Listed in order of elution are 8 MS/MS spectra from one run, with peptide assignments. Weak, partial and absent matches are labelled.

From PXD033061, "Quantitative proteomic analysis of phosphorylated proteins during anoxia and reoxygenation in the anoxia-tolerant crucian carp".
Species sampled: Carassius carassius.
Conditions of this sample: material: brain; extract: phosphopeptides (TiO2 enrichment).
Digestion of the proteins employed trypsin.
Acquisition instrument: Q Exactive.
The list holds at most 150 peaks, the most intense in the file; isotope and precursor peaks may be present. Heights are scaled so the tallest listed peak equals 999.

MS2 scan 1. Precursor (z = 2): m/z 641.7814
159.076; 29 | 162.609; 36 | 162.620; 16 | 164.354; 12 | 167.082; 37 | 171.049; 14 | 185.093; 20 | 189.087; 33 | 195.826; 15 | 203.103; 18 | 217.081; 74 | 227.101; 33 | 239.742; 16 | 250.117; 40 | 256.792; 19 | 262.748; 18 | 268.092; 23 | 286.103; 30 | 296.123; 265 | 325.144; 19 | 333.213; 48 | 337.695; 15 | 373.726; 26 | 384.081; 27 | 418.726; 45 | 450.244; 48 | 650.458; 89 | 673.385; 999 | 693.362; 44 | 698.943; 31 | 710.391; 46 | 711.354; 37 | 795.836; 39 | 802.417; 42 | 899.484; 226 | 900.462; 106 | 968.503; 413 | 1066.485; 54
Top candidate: SES[+79.9663]PEPSGVSVK
Match confidence: 0.90
Lower-ranked matches: none
Precursor error: -0.6 ppm | Measured neutral mass: 1281.548 Da
Ions assigned: 673.385: y7; 968.503: y10-H3PO4; 899.484: y9; 217.081: b2; 1066.485: y10; 450.244: y9++; 333.213: y3; 802.417: y8; 167.082: int(PS-H2O); 189.087: a2; 227.101: int(PE); 286.103: b3-H3PO4; 384.081: b3; 185.093: int(PS)

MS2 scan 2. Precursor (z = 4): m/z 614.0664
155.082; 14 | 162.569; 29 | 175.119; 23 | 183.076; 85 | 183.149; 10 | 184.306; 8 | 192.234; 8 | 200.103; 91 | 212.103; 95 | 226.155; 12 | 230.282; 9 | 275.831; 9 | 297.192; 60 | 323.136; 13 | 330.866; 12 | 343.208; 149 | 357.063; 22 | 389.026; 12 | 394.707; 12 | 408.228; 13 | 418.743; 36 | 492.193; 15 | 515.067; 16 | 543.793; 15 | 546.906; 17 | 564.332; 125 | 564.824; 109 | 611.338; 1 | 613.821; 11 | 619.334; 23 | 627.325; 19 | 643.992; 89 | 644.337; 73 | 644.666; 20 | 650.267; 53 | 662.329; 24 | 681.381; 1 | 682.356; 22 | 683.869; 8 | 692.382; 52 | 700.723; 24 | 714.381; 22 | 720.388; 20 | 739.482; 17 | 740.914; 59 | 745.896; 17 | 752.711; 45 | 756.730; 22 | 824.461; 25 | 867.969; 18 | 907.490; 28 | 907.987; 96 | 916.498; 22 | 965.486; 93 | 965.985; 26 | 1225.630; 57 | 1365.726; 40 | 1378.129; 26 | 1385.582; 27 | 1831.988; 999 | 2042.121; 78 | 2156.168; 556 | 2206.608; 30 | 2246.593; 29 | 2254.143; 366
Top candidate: AQGGPLPSGPKPFAARPTAAAS[+79.9663]PAR
Match confidence: 0.80
Lower-ranked matches: AQGGPLPS[+79.9663]GPKPFAARPTAAASPAR (confidence 0.05)
Measured neutral mass: 2452.236 Da
Ions assigned (top candidate): 1831.988: y19-H3PO4; 2156.168: y23-H3PO4; 2254.143: y23; 343.208: y3; 212.103: int(GGP); 965.486: y19++; 200.103: b2; 643.992: y19+++; 183.076: b2-NH3; 2042.121: y21-H3PO4; 1365.726: y14-H3PO4; 965.985: y19++ isotope; 824.461: y17-H3PO4++; 175.119: y1; 916.498: y19-H3PO4++; 867.969: y18-H3PO4++; 492.193: y4-H2O; 155.082: int(GP); 226.155: int(PK)

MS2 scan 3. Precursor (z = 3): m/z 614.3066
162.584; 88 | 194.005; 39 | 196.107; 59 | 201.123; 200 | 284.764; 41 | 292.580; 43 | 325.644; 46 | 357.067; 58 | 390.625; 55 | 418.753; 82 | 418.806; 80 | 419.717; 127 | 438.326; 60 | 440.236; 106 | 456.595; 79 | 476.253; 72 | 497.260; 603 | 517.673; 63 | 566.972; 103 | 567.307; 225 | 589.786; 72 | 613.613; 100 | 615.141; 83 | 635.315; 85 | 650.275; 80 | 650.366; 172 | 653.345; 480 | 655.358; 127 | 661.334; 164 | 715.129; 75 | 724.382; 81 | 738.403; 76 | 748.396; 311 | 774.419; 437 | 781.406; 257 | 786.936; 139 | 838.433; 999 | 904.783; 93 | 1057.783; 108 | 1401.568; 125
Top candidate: TS[+79.9663]PPNSLLIGGAGVGGAHR
Match confidence: 0.80
Lower-ranked matches: T[+79.9663]SPPNSLLIGGAGVGGAHR (confidence 0.15)
Measured neutral mass: 1839.898 Da
Ions assigned (top candidate): 838.433: y10; 497.260: y5; 653.345: y7; 781.406: y9; 201.123: int(SL); 786.936: y17++; 419.717: y10++; 440.236: y4; 724.382: y8; 738.403: y16++; 476.253: y11++

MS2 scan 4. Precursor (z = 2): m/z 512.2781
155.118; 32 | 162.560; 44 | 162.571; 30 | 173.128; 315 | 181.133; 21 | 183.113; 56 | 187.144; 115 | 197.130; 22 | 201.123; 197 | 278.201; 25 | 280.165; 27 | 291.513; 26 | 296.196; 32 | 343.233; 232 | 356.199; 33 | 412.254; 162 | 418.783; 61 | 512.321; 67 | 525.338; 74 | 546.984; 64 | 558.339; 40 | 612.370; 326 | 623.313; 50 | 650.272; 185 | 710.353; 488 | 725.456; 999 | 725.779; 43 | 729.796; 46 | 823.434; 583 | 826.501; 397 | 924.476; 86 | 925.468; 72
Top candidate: VTLSLS[+79.9663]PVK
Match confidence: 0.99
Lower-ranked matches: none
Precursor error: +0.3 ppm | Measured neutral mass: 1022.542 Da
Ions assigned: 725.456: y7-H3PO4; 823.434: y7; 710.353: y6; 826.501: y8-H3PO4; 612.370: y6-H3PO4; 173.128: a2; 343.233: y3; 201.123: b2; 412.254: y4-H3PO4; 924.476: y8; 525.338: y5-H3PO4; 183.113: b2-H2O; 623.313: y5; 296.196: b3-H2O; 197.130: int(PV)

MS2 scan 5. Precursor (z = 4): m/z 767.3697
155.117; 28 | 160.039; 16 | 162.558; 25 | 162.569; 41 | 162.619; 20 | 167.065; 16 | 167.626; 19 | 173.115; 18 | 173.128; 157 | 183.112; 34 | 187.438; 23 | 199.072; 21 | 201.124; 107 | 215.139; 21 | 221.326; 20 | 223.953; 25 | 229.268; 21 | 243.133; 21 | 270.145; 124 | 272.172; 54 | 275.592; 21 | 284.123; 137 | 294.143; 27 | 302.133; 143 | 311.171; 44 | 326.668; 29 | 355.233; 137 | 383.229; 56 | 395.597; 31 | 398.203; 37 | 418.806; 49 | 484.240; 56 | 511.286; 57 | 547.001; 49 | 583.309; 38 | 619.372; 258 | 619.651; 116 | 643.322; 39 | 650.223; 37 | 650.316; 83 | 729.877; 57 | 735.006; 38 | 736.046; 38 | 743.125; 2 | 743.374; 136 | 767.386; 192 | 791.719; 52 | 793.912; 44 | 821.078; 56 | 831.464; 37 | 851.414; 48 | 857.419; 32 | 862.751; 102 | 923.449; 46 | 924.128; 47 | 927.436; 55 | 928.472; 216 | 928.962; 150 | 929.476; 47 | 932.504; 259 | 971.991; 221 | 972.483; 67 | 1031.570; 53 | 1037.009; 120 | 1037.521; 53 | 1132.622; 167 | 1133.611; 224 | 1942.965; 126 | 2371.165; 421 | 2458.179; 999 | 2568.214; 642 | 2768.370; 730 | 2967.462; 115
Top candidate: SLS[+79.9663]LQSGELESPGDKFSGGTFDKPIHPR
Match confidence: 0.75
Lower-ranked matches: SLSLQS[+79.9663]GELESPGDKFSGGTFDKPIHPR (confidence 0.05); S[+79.9663]LSLQSGELESPGDKFSGGTFDKPIHPR (confidence 0.05)
Measured neutral mass: 3065.450 Da
Ions assigned (top candidate): 2458.179: y23; 2768.370: y26-H3PO4; 2568.214: y24-H2O; 2371.165: y22; 619.372: y5; 971.991: y18++; 928.472: y17++; 173.128: a2; 1942.965: y18; 270.145: b3-H3PO4; 201.124: b2; 862.751: y24+++; 511.286: b5-H3PO4; 729.877: y13++; 383.229: b4-H3PO4; 272.172: y2; 793.912: y14++; 398.203: int(PGDK); 183.112: b2-H2O; 243.133: int(EL); 215.139: int(EL-CO)
Probably co-isolated: DSVVTVTNDGATILK [z=2] - 302.133: b3; 932.504: y9; 1031.570: y10; 1132.622: y11

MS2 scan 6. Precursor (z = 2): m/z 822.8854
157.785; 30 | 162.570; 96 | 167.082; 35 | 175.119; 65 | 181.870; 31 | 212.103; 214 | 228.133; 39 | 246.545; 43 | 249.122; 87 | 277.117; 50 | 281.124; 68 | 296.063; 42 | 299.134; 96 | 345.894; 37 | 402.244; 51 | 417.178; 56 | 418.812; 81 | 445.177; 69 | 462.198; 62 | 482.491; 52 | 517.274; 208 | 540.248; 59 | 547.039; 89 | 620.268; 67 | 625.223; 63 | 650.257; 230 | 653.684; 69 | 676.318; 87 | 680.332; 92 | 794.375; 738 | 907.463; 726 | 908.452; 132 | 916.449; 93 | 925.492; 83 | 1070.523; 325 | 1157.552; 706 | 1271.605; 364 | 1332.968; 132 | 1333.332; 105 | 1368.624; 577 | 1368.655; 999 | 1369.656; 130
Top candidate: FEPNSYINYDNLR
Match confidence: 0.99
Lower-ranked matches: none
Precursor error: -1.1 ppm | Measured neutral mass: 1643.756 Da
Ions assigned: 1368.655: y11; 794.375: y6; 907.463: y7; 1157.552: y9; 1271.605: y10; 1070.523: y8; 212.103: int(PN); 517.274: y4; 1369.656: y11 isotope; 299.134: int(PNS); 680.332: y5; 249.122: a2; 676.318: y11-NH3++; 281.124: int(PNS-H2O); 175.119: y1; 462.198: int(PNSY); 402.244: y3; 277.117: b2; 228.133: int(IN)

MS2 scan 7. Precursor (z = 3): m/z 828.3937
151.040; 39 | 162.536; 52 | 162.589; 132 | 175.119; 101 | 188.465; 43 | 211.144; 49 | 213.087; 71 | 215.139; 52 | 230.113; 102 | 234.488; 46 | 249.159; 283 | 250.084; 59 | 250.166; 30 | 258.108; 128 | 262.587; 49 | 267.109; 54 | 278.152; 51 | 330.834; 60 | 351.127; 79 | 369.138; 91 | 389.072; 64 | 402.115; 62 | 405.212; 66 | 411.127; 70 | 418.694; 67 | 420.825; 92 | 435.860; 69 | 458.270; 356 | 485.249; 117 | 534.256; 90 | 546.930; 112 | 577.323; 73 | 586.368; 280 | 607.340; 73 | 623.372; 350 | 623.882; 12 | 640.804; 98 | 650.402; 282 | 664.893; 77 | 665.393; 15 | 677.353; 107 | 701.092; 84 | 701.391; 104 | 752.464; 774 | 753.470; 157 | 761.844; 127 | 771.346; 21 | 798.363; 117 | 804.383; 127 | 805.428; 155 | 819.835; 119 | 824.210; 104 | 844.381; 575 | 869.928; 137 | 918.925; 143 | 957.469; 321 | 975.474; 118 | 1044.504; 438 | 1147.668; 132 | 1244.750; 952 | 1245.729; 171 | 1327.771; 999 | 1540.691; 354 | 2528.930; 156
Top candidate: YLQEILEAEDGGTS[+79.9663]PVDKPSVR
Match confidence: 0.75
Lower-ranked matches: YLQEILEAEDGGT[+79.9663]SPVDKPSVR (confidence 0.10)
Measured neutral mass: 2482.159 Da
Ions assigned (top candidate): 458.270: y4; 249.159: a2; 586.368: y5; 918.925: y17++; 869.928: y17-H3PO4++; 975.474: y18++; 701.391: y6; 175.119: y1; 534.256: b4; 405.212: b3

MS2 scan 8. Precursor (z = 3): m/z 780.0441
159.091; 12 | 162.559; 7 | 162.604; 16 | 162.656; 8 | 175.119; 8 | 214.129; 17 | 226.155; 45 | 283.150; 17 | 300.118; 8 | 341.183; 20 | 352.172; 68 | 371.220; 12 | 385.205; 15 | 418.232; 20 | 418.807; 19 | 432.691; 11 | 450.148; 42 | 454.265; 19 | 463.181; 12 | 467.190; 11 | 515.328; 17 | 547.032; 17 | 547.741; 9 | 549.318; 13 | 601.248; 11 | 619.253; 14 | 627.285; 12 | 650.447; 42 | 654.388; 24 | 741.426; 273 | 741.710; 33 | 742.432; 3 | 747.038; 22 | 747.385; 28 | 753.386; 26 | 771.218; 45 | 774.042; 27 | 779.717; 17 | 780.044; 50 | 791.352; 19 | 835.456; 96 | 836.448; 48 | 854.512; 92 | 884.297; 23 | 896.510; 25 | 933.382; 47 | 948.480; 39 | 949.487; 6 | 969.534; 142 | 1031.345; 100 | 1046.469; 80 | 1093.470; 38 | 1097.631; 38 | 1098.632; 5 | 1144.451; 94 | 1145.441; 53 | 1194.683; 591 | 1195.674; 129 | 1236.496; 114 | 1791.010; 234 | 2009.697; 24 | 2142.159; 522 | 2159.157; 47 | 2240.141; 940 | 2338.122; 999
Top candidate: RGS[+79.9663]S[+79.9663]PGSLEIPKDLPELLNR
Match confidence: 0.98
Lower-ranked matches: none
Precursor error: -1.1 ppm | Measured neutral mass: 2337.110 Da
Ions assigned: 2338.122: prec; 1194.683: y10; 741.426: y6; 1791.010: y16; 969.534: y8; 1031.345: b9; 1144.451: b10; 854.512: y7; 1046.469: b10-H3PO4; 780.044: prec+++; 933.382: b9-H3PO4; 771.218: b7-H2O; 450.148: b4-H3PO4; 1097.631: y9; 747.385: prec-H3PO4+++; 774.042: prec-H2O+++; 654.388: y11++; 884.297: b8-H2O; 341.183: int(PKD); 454.265: int(IPKD); 214.129: b2; 283.150: b3-H3PO4; 515.328: y4; 549.318: y9++; 371.220: y6++; 467.190: b9-H3PO4++; 175.119: y1; 1098.632: y9 isotope; 742.432: y6 isotope